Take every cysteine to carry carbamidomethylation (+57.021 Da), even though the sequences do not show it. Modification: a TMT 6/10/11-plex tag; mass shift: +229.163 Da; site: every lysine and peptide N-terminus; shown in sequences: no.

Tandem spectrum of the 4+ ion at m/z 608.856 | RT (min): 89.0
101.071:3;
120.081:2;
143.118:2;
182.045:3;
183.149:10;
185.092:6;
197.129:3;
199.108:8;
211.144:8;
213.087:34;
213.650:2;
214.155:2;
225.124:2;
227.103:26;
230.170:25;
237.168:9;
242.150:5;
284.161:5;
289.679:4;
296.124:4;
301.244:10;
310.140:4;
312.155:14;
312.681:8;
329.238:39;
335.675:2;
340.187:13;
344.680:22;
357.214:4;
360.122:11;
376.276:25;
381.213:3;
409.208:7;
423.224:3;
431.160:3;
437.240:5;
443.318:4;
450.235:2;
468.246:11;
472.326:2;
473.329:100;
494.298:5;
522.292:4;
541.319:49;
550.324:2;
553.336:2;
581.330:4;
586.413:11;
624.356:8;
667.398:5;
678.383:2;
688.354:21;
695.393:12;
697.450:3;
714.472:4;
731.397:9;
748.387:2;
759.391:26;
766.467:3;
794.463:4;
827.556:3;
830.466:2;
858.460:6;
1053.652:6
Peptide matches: {"VPDM[+15.9949]AVPDVPLPELQLPK": 0.99}
Formula: C106[13C]8H188N22[15N]2O31S
Theoretical neutral mass: 2431.3802 Da
Explained intensity: 85%
Backbone bonds with an ion: 11 of 17
Stretches of unproven order: P2-D3, P7-L11, P12-E13
What each peak is:
101.071:3 <imm(Q)>;
120.081:2 <?>;
143.118:2 <?>;
182.045:3 <?>;
183.149:10 <internal PL-CO>;
185.092:6 <internal PD-CO>;
197.129:3 <internal VP>;
199.108:8 <internal PE-CO>;
211.144:8 <internal PL>;
213.087:34 <internal PD>;
213.650:2 <?>;
214.155:2 <internal LQ-CO>;
225.124:2 <?>;
227.103:26 <internal PE>;
230.170:25 <cleaved tag>;
237.168:9 <y2++>;
242.150:5 <internal LQ>;
284.161:5 <?>;
289.679:4 <?>;
296.124:4 <?>;
301.244:10 <a1>;
310.140:4 <?>;
312.155:14 <internal VPD>;
312.681:8 <?>;
329.238:39 <b1>;
335.675:2 <?>;
340.187:13 <internal LPE>;
344.680:22 <?>;
357.214:4 <?>;
360.122:11 <internal PDM[+15.9949]>;
376.276:25 <y1>;
381.213:3 <?>;
409.208:7 <internal PDVP>;
423.224:3 <?>;
431.160:3 <internal PDM[+15.9949]A>;
437.240:5 <internal PLPE>;
443.318:4 <?>;
450.235:2 <?>;
468.246:11 <internal PELQ>;
472.326:2 <?>;
473.329:100 <y2>;
494.298:5 <?>;
522.292:4 <internal PDVPL>;
541.319:49 <b3>;
550.324:2 <internal PLPEL>;
553.336:2 <?>;
581.330:4 <internal PELQL>;
586.413:11 <y3>;
624.356:8 <b4-CH4SO>;
667.398:5 <?>;
678.383:2 <internal PLPELQ>;
688.354:21 <b4>;
695.393:12 <b5-CH4SO>;
697.450:3 <y4-NH3>;
714.472:4 <y4>;
731.397:9 <a5>;
748.387:2 <?>;
759.391:26 <b5>;
766.467:3 <?>;
794.463:4 <b6-CH4SO>;
827.556:3 <y5>;
830.466:2 <a6>;
858.460:6 <b6>;
1053.652:6 <y7>

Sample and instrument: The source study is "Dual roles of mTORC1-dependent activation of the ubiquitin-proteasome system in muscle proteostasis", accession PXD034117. Origin (species): Mus musculus. Conditions of this sample: material: skeletal muscle. Cleavage enzyme: trypsin. Source instrument: Q Exactive HF.